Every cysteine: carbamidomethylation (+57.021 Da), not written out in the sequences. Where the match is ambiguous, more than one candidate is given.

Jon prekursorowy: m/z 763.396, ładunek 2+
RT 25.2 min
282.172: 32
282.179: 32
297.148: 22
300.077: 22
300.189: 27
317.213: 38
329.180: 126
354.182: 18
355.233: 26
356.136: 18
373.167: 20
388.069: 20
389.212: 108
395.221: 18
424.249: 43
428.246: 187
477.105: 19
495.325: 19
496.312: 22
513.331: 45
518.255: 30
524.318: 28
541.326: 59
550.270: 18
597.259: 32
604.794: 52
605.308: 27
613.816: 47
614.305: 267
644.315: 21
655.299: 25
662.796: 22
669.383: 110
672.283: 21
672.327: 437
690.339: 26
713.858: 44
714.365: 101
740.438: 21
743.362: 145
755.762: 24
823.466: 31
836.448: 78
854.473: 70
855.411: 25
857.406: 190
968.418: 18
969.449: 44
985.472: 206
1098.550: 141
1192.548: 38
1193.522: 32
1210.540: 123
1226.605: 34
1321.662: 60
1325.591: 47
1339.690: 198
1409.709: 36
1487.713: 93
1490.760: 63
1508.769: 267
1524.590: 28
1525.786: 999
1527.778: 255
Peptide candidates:
1. VSIQLQNAGPEGNAK - 99%
Chemical formula: C64H108N20O23
Theoretical neutral mass: 1524.7896 Da
Share of listed intensity explained: 63%
Backbone bonds with an ion: 10 of 14
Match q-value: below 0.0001
Precursor neutral mass: 1524.777 Da
What each peak is:
282.172: 32 "none"
282.179: 32 "b3-H2O+"
297.148: 22 "none"
300.077: 22 "none"
300.189: 27 "b3+"
317.213: 38 "none"
329.180: 126 "int. SIQ"
354.182: 18 "none"
355.233: 26 "int. IQL"
356.136: 18 "none"
373.167: 20 "none"
388.069: 20 "none"
389.212: 108 "y4+"
395.221: 18 "none"
424.249: 43 "none"
428.246: 187 "b4+"
477.105: 19 "none"
495.325: 19 "none"
496.312: 22 "none"
513.331: 45 "none"
518.255: 30 "y5+"
524.318: 28 "none"
541.326: 59 "b5+"
550.270: 18 "none"
597.259: 32 "none"
604.794: 52 "y12-H2O++"
605.308: 27 "none"
613.816: 47 "y12++"
614.305: 267 "none"
644.315: 21 "none"
655.299: 25 "y7-NH3+"
662.796: 22 "none"
669.383: 110 "b6+"
672.283: 21 "none"
672.327: 437 "y7+"
690.339: 26 "none"
713.858: 44 "y14++"
714.365: 101 "none"
740.438: 21 "none"
743.362: 145 "y8+"
755.762: 24 "none"
823.466: 31 "none"
836.448: 78 "b8-H2O+"
854.473: 70 "b8+"
855.411: 25 "none"
857.406: 190 "y9+"
968.418: 18 "y10-NH3+"
969.449: 44 "none"
985.472: 206 "y10+"
1098.550: 141 "y11+"
1192.548: 38 "none"
1193.522: 32 "none"
1210.540: 123 "none"
1226.605: 34 "y12+"
1321.662: 60 "y13-H2O+"
1325.591: 47 "none"
1339.690: 198 "y13+"
1409.709: 36 "y14-NH3+"
1487.713: 93 "none"
1490.760: 63 "none"
1508.769: 267 "none"
1524.590: 28 "none"
1525.786: 999 "parent+"
1527.778: 255 "none"

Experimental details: Proteolytic enzyme: trypsin.